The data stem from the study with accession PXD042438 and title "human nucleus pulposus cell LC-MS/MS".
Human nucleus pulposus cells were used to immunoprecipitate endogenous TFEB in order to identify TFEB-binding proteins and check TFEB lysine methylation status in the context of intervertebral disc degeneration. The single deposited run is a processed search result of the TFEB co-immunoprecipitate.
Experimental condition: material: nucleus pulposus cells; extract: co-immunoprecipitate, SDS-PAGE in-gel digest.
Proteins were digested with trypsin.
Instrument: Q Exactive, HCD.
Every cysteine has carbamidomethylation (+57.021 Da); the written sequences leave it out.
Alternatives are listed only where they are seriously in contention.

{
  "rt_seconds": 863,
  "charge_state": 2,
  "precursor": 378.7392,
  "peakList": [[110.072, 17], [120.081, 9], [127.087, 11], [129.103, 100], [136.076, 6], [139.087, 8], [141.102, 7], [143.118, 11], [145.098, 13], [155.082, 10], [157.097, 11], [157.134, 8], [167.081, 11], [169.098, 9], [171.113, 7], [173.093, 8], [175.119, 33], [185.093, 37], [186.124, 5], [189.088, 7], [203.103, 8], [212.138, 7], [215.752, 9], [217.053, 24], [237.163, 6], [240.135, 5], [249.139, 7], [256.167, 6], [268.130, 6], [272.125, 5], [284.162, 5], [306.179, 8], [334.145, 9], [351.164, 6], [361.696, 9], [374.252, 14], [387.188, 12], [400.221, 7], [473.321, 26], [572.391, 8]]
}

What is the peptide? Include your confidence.
[+42.0106]-AAVVAKR
Conf.: good
Alternatives: nothing close

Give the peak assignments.
b2 (185.093) | y1 (175.119) | y4 (473.321) | y3 (374.252) | a2 (157.097) | b2-H2O (167.081) | y5 (572.391) | a3 (256.167) | y4^2 (237.163) | b3 (284.162)